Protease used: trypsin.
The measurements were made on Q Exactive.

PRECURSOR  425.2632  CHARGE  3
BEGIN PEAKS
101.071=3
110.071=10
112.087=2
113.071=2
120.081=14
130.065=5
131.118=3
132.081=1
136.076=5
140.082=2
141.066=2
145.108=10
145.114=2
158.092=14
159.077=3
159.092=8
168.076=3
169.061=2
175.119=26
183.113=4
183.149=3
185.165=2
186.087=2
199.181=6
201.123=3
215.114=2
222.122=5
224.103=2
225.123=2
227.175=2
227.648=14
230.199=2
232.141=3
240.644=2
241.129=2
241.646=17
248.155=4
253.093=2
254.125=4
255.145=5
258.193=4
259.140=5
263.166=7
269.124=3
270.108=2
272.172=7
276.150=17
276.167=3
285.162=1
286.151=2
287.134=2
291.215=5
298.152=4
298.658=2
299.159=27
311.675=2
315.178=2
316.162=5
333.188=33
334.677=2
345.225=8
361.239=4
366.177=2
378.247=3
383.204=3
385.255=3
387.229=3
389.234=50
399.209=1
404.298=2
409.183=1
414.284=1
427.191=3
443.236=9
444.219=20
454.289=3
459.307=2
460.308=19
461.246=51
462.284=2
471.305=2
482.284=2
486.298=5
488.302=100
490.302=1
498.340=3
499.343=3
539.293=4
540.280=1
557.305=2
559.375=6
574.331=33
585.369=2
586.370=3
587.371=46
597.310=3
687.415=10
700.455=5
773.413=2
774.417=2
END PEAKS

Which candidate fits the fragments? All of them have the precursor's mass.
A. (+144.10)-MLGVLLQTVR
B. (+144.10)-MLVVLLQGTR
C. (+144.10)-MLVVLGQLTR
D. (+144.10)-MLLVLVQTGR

Answer: B

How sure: high, 99%
Peak assignments: 101.071 (imm(Q)); 112.087 (imm(R-NH3)); 141.066 (int GT-H2O); 145.108 (cleaved tag); 158.092 (y1-NH3); 159.077 (int GT); 175.119 (y1); 186.087 (int QG); 199.181 (int LL-CO); 222.122 (y4-H2O++); 227.175 (int LL); 248.155 (a1); 259.140 (y2-NH3); 269.124 (int QGT-H2O); 276.150 (b1); 276.167 (y2); 287.134 (int QGT); 315.178 (y3-H2O); 316.162 (y3-NH3); 333.188 (y3); 361.239 (a2); 389.234 (b2); 443.236 (y4-H2O); 444.219 (y4-NH3); 460.308 (a3); 461.246 (y4); 488.302 (b3); 557.305 (y5-NH3); 559.375 (a4); 574.331 (y5); 587.371 (b4); 687.415 (y6); 700.455 (b5)